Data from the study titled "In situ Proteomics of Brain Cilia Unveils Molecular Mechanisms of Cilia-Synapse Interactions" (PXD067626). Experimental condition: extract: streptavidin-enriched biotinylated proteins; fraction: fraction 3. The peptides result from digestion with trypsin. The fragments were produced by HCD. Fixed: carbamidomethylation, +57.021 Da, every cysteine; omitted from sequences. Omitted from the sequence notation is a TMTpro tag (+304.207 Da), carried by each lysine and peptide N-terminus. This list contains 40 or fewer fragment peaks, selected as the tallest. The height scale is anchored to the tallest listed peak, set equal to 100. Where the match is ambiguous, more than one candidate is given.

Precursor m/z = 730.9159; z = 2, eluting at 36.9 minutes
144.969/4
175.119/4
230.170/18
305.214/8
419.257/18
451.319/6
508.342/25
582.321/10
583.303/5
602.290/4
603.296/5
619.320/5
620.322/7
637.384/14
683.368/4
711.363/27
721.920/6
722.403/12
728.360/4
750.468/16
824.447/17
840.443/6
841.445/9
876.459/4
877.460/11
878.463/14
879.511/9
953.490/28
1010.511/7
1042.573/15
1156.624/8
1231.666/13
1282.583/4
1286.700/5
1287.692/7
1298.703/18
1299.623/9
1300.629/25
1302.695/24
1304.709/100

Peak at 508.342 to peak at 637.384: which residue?
The peaks are 129.042 apart, matching glutamate (E) with residue mass 129.043.

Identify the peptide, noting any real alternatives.
NYELEGK, probability 0.99

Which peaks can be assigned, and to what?
451.319 is y1; 508.342 is y2; 637.384 is y3; 750.468 is y4; 879.511 is y5; 1042.573 is y6; 419.257 is b1; 582.321 is b2; 711.363 is b3; 824.447 is b4; 953.490 is b5; 1010.511 is b6; 683.368 is a3; 722.403 is p-17(2+); 305.214 is intact tag

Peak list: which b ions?
b1, b2, b3, b4, b5 and b6.

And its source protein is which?
Keratin, type I cytoskeletal 10 (Krt10, P02535), residues 169 to 175 (shared; other genes: 1).

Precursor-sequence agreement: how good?
Calculated m/z: 730.9157; error: +0.3 ppm.